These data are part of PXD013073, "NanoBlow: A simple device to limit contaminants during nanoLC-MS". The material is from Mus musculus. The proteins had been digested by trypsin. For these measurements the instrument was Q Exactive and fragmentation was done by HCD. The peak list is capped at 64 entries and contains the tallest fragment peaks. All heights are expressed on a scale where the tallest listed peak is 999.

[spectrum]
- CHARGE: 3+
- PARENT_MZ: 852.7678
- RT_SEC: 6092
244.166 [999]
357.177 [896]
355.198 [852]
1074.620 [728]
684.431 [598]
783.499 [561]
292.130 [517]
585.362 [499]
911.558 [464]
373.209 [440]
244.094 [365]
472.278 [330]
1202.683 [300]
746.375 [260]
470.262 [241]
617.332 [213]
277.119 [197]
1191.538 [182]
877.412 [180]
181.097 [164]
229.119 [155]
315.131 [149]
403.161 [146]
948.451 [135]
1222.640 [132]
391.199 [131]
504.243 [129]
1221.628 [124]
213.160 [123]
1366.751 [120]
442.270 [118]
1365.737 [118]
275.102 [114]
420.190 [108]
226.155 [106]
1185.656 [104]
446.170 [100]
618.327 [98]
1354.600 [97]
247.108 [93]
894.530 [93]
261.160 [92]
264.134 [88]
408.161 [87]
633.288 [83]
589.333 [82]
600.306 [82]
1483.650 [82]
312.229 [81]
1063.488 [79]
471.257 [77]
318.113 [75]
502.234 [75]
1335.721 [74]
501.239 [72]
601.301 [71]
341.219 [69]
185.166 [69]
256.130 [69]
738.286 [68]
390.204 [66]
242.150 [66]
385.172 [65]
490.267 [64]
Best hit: LDQLFEMADQYQYQVVLVEPK
Match probability: 99%
Modifications: none | Precursor error: +7.7 ppm | Cleavages seen: 18 of 20 | Source protein: 2',3'-cyclic-nucleotide 3'-phosphodiesterase (Cnp, P16330) | Protein's organism: Mus musculus | Observed mass: 2555.282 Da
Interpreted peaks: internal-VL-CO = 185.166, internal-VL = 213.160, y2-H2O = 226.155, b2 = 229.119, internal-QL = 242.150, internal-DQ = 244.094, y2 = 244.166, internal-LF = 261.160, internal-QY-CO = 264.134, internal-FE = 277.119, internal-QY = 292.130, internal-VVL = 312.229, internal-ADQ = 315.131, internal-MAD = 318.113, y3-H2O = 355.198, b3 = 357.177, y3 = 373.209, internal-LFE = 390.204, internal-YQV = 391.199, internal-FEM = 408.161, internal-QYQ = 420.190, a4 = 442.270, internal-MADQ = 446.170, b4 = 470.262, y4 = 472.278, internal-YQVV = 490.267, internal-DQLF = 504.243, y5 = 585.362, a5 = 589.333, b5-NH3 = 600.306, b5 = 617.332, y6 = 684.431, b6 = 746.375, y7 = 783.499, b7 = 877.412, y8-NH3 = 894.530, y8 = 911.558, b8 = 948.451, b9 = 1063.488, y9 = 1074.620, y10-NH3 = 1185.656, b10 = 1191.538, y10 = 1202.683, b11 = 1354.600, y11 = 1365.737, y11 13C = 1366.751